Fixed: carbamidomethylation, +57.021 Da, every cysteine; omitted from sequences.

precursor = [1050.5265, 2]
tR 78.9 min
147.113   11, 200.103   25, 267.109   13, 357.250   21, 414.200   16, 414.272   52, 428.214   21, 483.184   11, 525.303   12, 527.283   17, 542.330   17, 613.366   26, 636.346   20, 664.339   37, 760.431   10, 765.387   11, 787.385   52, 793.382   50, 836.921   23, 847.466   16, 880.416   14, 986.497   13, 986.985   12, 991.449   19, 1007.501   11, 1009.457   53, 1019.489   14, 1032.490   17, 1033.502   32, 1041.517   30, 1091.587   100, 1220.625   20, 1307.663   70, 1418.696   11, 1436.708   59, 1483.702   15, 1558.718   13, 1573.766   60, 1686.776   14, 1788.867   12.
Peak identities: y1 = 147.113, b3 = 200.103, int(HE) = 267.109, y3 = 357.250, y4 = 414.272, b5 = 428.214, int(HESE) = 483.184, y5-NH3 = 525.303, b6 = 527.283, y5 = 542.330, y6 = 613.366, a7 = 636.346, b7 = 664.339, y7 = 760.431, a8 = 765.387, y14++ = 787.385, b8 = 793.382, y15++ = 836.921, y8 = 847.466, b9 = 880.416, y18++ = 986.497, b10-H2O = 991.449, b10 = 1009.457, parent-H2O++ = 1041.517, y10 = 1091.587, y11 = 1220.625, y12 = 1307.663, y13-H2O = 1418.696, y13 = 1436.708, b15 = 1558.718, y14 = 1573.766, b16 = 1686.776
Putative peptide: GAALDVHESEPFSFAQGPLK, 0.99
Formula: C95H142N24O30
Calculated mass: 2099.0324 Da
Protein match: C-terminal-binding protein 2 (Ctbp2, P56546)
Residues: 292-311
Organism: Mus musculus
Order not fixed by the main ion series: G1-A2, L4-D5, P11-F12, P18-L19

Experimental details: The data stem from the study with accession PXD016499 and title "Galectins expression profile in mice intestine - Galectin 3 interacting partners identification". Derived from Mus musculus. Digest: trypsin. Tandem mass spectra were obtained by HCD.